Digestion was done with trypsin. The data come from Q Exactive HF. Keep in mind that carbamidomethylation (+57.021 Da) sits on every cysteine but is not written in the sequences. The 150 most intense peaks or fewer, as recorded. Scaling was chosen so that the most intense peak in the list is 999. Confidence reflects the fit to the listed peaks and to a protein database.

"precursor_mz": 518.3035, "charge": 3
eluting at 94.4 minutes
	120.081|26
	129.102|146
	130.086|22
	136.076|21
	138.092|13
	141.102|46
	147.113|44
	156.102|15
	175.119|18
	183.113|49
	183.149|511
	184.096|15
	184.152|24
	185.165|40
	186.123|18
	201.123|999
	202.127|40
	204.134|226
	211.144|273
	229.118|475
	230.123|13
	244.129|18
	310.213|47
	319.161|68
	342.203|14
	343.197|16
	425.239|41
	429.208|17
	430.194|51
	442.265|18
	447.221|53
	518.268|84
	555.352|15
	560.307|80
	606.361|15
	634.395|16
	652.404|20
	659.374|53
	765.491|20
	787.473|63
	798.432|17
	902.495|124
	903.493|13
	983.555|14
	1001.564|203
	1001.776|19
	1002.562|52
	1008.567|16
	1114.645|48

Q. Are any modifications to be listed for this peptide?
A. Negative.

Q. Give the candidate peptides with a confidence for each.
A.
1. DLLPIVDKVIQDGK (confidence 99%)

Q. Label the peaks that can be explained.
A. 147.113 y1; 204.134 y2; 319.161 y3; 447.221 y4; 560.307 y5; 659.374 y6; 787.473 y7; 902.495 y8; 1001.564 y9; 1114.645 y10; 606.361 y11++; 442.265 y12+++; 229.118 b2; 342.203 b3; 129.102 y1-H2O; 130.086 y1-NH3; 186.123 y2-H2O; 429.208 y4-H2O; 430.194 y4-NH3; 983.555 y9-H2O; 201.123 a2; 183.149 LP-CO internal; 211.144 LP internal; 244.129 DK internal; 310.213 PIV internal; 343.197 VDK internal; 425.239 PIVD internal; 652.404 PIVDKV internal; 184.152 LP-CO internal iso1; 202.127 a2 iso1; 230.123 b2 iso1; 903.493 y8 iso1; 1002.562 y9 iso1